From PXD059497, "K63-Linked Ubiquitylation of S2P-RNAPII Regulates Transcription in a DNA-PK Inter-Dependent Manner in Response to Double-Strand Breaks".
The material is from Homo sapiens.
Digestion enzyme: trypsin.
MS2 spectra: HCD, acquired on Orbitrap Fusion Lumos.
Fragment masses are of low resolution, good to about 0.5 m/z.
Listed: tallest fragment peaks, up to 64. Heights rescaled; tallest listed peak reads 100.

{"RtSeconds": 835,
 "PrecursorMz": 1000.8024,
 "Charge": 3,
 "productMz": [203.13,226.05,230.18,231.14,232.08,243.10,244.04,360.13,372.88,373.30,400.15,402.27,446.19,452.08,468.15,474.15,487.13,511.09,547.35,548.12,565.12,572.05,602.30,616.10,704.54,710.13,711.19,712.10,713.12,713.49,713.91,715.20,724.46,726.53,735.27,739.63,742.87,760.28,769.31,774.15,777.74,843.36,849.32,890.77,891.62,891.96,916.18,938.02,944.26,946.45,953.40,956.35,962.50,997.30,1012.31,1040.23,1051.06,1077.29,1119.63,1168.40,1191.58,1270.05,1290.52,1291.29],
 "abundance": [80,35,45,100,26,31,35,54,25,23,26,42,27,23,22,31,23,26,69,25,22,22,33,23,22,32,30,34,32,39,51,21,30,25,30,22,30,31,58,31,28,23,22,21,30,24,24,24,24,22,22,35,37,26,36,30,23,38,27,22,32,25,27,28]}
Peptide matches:
1) TEENKIQHNGNC[Carbamidomethyl]QLNEENLSTKTEAV, firm, 99%
PTMs: carbamidomethylation on C12 | Molecular formula: C121H198N38O49S | Mass error: -1.2 ppm | Explained intensity: 32% | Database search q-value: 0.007 | Order not shown by the fragments: T1-E2, I6-C12, L14-N15, S20-T21, K22-V26
Peak assignments: 203.13 -> a2, 231.14 -> b2, 360.13 -> b3, 446.19 -> a4, 474.15 -> b4, 547.35 -> y5, 602.30 -> b5, 713.49 -> b12^2, 724.46 -> y13^2, 735.27 -> y7, 777.74 -> b13^2, 843.36 -> b7 or y22^3, 890.77 -> b15^2, 946.45 -> b16-H2O^2, 962.50 -> y9, 1077.29 -> b18^2